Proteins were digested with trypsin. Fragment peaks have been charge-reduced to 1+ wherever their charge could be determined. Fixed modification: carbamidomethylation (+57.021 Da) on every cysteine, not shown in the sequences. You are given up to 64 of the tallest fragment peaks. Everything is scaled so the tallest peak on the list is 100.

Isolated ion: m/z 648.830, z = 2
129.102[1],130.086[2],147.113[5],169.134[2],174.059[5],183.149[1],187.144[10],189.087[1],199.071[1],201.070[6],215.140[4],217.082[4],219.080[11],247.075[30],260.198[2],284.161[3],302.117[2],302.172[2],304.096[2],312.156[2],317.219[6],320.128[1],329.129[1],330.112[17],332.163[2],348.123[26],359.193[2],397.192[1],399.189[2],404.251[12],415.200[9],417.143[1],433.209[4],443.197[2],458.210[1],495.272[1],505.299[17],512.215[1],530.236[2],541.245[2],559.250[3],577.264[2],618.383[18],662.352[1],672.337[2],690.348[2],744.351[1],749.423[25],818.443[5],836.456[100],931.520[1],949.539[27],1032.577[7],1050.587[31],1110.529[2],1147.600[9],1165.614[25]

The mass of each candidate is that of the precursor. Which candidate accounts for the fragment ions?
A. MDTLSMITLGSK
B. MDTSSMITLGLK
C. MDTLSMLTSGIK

MDTLSMLTSGIK, choice C. Matches (b and y ions) = 11 for A, 8 for B and 13 for C.

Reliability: high
Identified fragments: [(129.102, "y1-H2O+"), (130.086, "y1-NH3+"), (147.113, "y1+"), (187.144, "internal-TL-CO"), (189.087, "internal-TS"), (199.071, "internal-DT-H2O"), (215.140, "internal-TL"), (217.082, "internal-DT"), (219.080, "a2+"), (247.075, "b2+"), (260.198, "y2+"), (284.161, "internal-TLS-H2O"), (302.172, "internal-TLS"), (317.219, "y3+"), (320.128, "a3+"), (330.112, "b3-H2O+"), (332.163, "internal-LSM"), (348.123, "b3+"), (359.193, "internal-LTSG"), (404.251, "y4+"), (433.209, "internal-TLSM"), (443.197, "b4-H2O+"), (505.299, "y5+"), (618.383, "y6+"), (749.423, "y7+"), (818.443, "y8-H2O+"), (836.456, "y8+"), (949.539, "y9+"), (1032.577, "y10-H2O+"), (1050.587, "y10+"), (1147.600, "y11-H2O+"), (1165.614, "y11+")]